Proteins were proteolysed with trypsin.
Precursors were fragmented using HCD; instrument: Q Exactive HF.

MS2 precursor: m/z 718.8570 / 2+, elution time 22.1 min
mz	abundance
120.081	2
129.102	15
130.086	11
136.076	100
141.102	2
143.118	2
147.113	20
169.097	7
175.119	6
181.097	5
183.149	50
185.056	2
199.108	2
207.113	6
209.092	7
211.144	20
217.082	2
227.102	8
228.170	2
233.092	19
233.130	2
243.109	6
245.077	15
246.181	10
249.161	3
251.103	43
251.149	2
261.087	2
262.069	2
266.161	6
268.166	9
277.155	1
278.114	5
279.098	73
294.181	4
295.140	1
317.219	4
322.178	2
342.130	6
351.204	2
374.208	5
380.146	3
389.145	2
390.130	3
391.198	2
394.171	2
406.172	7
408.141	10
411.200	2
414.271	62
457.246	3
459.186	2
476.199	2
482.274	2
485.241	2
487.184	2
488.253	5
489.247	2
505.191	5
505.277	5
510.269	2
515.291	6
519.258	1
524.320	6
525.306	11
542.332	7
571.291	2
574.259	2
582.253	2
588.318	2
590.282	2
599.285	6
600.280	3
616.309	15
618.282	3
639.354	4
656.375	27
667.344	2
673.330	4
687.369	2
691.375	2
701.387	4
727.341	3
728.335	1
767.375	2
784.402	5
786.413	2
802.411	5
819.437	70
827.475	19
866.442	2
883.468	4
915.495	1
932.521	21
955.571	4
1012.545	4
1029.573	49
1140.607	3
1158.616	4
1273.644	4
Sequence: YDEPIYNQPAVK
Chance of being right: 99%
Next best: none close
Formula: C66H97N15O21
Matched intensity: 82%
Explained peaks: y1 +K (147.113), y2 +V (246.181), y3 +A (317.219), y4 +P (414.271), y5 +Q (542.332), y6 +N (656.375), y7 +Y (819.437), y8 +I (932.521), y9 +P (1029.573), y9^2+ (515.291), y10 +E (1158.616), y11 +D (1273.644), b2 +YD (279.098), b3 +E (408.141), b4 +P (505.191), b5 +I (618.282), y1-H2O (129.102), y1-NH3 (130.086), y2-H2O (228.170), y5-NH3 (525.306), y7-NH3 (802.411), y8-NH3 (915.495), y9-NH3 (1012.545), y10-H2O (1140.607), b2-H2O (261.087), b3-H2O (390.130), b4-H2O (487.184), a2 (251.103), a3 (380.146), a5 (590.282), int. PA-CO (141.102), int. PA (169.097), int. PI-CO (183.149), int. EP-CO (199.108), int. EP-H2O (209.092), int. PI (211.144), int. DE-CO (217.082), int. EP (227.102), int. NQ (243.109), int. DE (245.077), int. IY-CO (249.161), int. PAV (268.166), int. IY (277.155), int. YN (278.114), int. DEP (342.130), int. PIY (374.208), int. IYN (391.198), int. YNQ (406.172), int. NQPA (411.200), int. PIYN (488.253), int. IYNQ (519.258), int. PIYNQ (616.309), immonium Y (136.076)